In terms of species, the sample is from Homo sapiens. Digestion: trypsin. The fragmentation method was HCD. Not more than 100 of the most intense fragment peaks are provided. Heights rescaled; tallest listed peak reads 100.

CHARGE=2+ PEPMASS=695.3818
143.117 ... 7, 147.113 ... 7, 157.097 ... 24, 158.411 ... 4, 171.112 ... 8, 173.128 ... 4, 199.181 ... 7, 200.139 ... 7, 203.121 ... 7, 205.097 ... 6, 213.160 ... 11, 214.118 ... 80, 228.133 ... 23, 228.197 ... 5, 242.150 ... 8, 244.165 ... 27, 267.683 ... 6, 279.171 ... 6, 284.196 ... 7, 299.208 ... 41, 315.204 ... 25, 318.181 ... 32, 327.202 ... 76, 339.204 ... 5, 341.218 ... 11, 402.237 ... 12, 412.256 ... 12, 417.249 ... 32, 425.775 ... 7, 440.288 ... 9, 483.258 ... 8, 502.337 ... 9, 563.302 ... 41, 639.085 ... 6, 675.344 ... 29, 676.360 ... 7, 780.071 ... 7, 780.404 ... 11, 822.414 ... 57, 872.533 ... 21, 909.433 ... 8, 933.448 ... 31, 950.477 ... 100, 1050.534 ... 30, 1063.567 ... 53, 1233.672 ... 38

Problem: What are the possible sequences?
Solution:
1. (carb)-IGLIQFC(cam)LSAPK: 99%

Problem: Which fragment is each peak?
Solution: 147.113 [y1]; 244.165 [y2]; 315.204 [y3]; 402.237 [y4]; 675.344 [y6]; 822.414 [y7]; 950.477 [y8]; 1063.567 [y9]; 1233.672 [y11]; 157.097 [b1]; 214.118 [b2]; 327.202 [b3]; 440.288 [b4]; 933.448 [y8-NH3]; 299.208 [a3]; 143.117 [internal GL-CO]; 171.112 [internal GL]; 242.150 [internal IQ]; 284.196 [internal GLI]; 412.256 [internal GLIQ]